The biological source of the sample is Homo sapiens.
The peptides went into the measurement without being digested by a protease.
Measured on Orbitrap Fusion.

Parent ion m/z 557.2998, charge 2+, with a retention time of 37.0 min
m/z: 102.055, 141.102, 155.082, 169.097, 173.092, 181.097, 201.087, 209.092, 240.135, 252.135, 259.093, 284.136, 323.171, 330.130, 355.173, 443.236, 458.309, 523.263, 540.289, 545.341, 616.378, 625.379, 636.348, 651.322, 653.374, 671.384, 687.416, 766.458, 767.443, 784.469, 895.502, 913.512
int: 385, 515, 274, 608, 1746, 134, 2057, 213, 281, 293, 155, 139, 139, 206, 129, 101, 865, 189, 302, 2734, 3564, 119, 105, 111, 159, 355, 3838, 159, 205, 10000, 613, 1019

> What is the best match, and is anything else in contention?
AEEPAASGRII
Reliability: almost certain, 99%

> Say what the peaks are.
Imm-E: 102.055
internal PA-CO: 141.102
internal PA: 169.097
a(2): 173.092
b(2): 201.087
internal PAA: 240.135
internal EE: 259.093
b(3): 330.130
y(4): 458.309
internal PAASGR: 540.289
y(5): 545.341
y(6): 616.378
y(7): 687.416
y(8)-H2O: 766.458
y(8)-NH3: 767.443
y(8): 784.469
y(9)-H2O: 895.502
y(9): 913.512

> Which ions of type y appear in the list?
y4, y5, y6, y7, y8 and y9.

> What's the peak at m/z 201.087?
The identity of the m/z 201.087 peak is b(2): the first 2 residues (AE), charge 1+.